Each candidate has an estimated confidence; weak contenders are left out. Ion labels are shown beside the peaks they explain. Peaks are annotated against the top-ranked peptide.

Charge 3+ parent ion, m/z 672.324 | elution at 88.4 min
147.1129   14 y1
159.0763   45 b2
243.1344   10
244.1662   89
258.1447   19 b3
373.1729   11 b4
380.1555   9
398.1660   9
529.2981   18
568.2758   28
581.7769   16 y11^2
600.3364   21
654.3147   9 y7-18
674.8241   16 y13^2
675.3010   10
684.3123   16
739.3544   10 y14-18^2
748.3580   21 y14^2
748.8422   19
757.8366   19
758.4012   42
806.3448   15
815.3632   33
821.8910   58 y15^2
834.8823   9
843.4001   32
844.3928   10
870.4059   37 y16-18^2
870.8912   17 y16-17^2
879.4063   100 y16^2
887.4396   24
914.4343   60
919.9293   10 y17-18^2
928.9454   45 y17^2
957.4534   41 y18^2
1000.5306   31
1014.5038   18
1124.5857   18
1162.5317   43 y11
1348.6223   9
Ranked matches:
1. TGVDFFSVPIELGPNGAEK + a potassium ion in place of a proton (+37.956 Da) (site open) | tentative, 40%

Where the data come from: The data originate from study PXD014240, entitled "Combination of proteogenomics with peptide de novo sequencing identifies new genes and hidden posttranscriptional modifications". The sample analysed here came from Sordaria macrospora. Sample details: strain: R19027 (wild type); genotype: wild type; genome: PRJNA391581; material: mycelium; time: 7 days; medium: BMM liquid medium; method: trypsin digestion, pH 8. Cleaved with trypsin.